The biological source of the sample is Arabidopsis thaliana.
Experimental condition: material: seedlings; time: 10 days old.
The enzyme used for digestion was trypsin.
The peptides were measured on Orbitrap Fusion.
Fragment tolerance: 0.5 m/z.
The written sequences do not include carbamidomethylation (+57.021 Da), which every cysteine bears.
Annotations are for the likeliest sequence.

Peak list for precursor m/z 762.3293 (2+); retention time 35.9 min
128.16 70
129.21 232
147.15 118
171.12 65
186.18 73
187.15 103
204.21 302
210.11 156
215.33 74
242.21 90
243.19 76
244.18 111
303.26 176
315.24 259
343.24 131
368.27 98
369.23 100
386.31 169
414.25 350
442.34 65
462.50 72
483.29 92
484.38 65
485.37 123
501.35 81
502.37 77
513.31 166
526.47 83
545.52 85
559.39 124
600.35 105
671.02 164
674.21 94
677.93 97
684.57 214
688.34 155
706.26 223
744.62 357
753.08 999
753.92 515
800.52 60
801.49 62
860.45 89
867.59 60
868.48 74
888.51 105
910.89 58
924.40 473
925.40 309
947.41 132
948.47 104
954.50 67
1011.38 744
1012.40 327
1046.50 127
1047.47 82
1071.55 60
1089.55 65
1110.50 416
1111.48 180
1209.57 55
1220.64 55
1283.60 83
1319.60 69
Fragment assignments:
924.40 → y8
1011.38 → y9
1110.50 → y10
1209.57 → y11
129.21 → b2
315.24 → b4
414.25 → b5
513.31 → b6
600.35 → b7
1046.50 → b11
386.31 → a5
485.37 → a6
753.08 → precursor-H2O++
925.40 → y8 isotope
1012.40 → y9 isotope
1047.47 → b11 isotope
1111.48 → y10 isotope
Proposed sequence: AGADVVSPSDM(+15.99)MDGR (confidence 40%) / AGADVVSPSDMM(+15.99)DGR (confidence 30%)
The fragments leave the site open.
Measured neutral mass: 1522.644 Da